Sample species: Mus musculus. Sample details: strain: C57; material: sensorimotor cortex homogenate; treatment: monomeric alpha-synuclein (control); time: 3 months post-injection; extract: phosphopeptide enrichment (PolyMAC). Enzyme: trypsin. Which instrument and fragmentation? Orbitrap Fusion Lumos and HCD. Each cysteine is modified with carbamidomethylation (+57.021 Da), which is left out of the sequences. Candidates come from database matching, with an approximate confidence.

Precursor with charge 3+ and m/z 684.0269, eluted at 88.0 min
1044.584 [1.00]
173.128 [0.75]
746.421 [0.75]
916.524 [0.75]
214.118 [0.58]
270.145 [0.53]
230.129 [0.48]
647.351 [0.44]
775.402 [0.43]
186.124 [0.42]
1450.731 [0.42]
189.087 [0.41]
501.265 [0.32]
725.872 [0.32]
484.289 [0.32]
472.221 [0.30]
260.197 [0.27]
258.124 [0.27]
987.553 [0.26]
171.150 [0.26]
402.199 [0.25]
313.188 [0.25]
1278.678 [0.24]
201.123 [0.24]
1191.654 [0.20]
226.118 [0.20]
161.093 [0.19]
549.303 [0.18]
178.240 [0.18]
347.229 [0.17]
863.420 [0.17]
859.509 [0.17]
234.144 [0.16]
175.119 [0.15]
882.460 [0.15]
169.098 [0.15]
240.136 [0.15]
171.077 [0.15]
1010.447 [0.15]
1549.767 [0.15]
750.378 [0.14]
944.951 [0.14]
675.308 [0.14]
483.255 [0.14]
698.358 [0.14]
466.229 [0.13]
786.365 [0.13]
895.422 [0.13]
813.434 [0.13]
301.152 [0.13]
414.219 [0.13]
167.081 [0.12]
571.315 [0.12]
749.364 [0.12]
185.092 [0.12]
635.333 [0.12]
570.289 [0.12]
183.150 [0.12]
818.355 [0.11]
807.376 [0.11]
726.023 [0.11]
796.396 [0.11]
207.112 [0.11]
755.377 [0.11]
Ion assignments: y(2) +SK 234.144 | y(3) +L 347.229 | y(4) +H 484.289 | y(5) +Y 647.351 | y(6) +V 746.421 | y(7) +I 859.509 | y(8) +G 916.524 | y(9) +A 987.553 | y(10) +G 1044.584 | y(11) +F 1191.654 | y(12) +S 1278.678 | y(14) +GD 1450.731 | y(14)²⁺ 725.872 | y(15)²⁺ +V 775.402 | b(2) +TS 189.087 | b(4) +VN 402.199 | b(5) +V 501.265 | b(2)-H2O 171.077 | b(3)-H2O 270.145 | b(5)-H2O 483.255 | b(16)-NH3 1549.767 | a(2) 161.093 | LS-CO internal 173.128 | VN-CO internal 186.124 | LS internal 201.123 | VN internal 214.118 | SVN internal 301.152 | VNV internal 313.188
Suggested sequence: TSVNVVGDSFGAGIVYHLSK (confidence 99%)
Modifications: none
Calculated mass: 2049.0531 Da
Mass error: +2.8 ppm
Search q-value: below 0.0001
Precursor neutral mass: 2049.059 Da